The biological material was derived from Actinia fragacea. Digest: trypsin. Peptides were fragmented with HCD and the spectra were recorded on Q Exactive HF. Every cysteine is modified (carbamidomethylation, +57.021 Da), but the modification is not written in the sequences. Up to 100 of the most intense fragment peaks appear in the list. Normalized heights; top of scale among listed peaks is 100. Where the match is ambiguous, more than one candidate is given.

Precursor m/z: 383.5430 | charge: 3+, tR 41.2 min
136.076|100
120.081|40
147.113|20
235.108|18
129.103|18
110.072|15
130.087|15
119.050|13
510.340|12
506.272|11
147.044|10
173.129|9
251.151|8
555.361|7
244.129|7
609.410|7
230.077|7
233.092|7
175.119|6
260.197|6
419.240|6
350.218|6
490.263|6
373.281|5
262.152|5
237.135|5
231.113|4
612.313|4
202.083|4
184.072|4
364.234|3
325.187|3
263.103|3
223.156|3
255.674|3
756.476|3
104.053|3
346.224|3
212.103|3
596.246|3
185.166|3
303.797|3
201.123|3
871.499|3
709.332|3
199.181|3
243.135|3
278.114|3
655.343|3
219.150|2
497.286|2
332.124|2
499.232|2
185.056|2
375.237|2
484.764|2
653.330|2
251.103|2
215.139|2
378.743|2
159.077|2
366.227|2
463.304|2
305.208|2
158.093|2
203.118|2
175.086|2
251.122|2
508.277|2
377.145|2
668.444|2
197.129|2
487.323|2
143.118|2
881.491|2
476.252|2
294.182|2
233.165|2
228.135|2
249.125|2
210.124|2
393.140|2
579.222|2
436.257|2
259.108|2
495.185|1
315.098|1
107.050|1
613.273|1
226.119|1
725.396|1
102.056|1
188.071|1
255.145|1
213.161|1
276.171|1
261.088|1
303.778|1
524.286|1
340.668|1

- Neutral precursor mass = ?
  Using (m/z − 1.00728) × 3, the mass is 1147.607 Da.

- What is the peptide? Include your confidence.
  YNDFVHLIK
Match probability: 99%

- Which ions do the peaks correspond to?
  Imm-H	110.072
Imm-F	120.081
y1-H2O	129.103
y1-NH3	130.087
Imm-Y	136.076
y1	147.113
ND-CO internal	202.083
HL-CO internal	223.156
ND internal	230.077
DF-CO internal	235.108
VH internal	237.135
HL internal	251.151
y4^2	255.674
y2	260.197
b2-NH3	261.088
DF internal	263.103
b2	278.114
y5^2	305.208
VHL internal	350.218
HLI internal	364.234
y3	373.281
NDF internal	377.145
y6^2	378.743
b3	393.140
y7^2	436.257
VHLI internal	463.304
y8-NH3^2	484.764
FVHL internal	497.286
DFVH internal	499.232
y4	510.340
y5	609.410
y6	756.476
y7	871.499

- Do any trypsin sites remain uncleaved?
  The peptide contains none.

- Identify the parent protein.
  Myosin regulatory light polypeptide 9-like (LOC116288977, A0A6P8H882, Actinia tenebrosa), residues 158 to 166.